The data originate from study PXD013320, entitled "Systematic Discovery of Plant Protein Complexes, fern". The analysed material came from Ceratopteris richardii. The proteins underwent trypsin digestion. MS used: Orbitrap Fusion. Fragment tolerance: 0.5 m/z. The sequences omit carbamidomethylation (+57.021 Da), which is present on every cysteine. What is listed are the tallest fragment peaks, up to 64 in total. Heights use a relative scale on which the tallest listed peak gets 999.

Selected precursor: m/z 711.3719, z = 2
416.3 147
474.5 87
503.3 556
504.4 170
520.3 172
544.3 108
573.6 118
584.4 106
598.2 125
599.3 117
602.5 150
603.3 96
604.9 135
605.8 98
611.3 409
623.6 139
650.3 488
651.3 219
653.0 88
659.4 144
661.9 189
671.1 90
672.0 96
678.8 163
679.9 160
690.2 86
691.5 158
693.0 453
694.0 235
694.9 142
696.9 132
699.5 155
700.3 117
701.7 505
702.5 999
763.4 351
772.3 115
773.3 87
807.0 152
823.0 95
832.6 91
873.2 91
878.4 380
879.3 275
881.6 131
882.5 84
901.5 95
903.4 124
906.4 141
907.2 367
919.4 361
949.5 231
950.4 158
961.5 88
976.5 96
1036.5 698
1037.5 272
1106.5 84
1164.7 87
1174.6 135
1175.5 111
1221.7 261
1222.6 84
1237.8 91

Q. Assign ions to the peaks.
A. 416.3 -> y(3), 503.3 -> y(4), 650.3 -> y(5), 763.4 -> y(6), 878.4 -> y(7), 949.5 -> y(8), 1036.5 -> y(9), 1164.7 -> y(10), 1221.7 -> y(11), 611.3 -> y(11)(2+), 661.9 -> y(12)(2+), 544.3 -> b(6), 659.4 -> b(7), 772.3 -> b(8), 919.4 -> b(9), 901.5 -> b(9)-18, 702.5 -> precursor-18(2+), 504.4 -> y(4) iso1, 651.3 -> y(5) iso1, 879.3 -> y(7) iso1, 950.4 -> y(8) iso1, 1037.5 -> y(9) iso1, 1222.6 -> y(11) iso1

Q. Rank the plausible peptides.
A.
#1 VTGQSADLFSLQR: 99%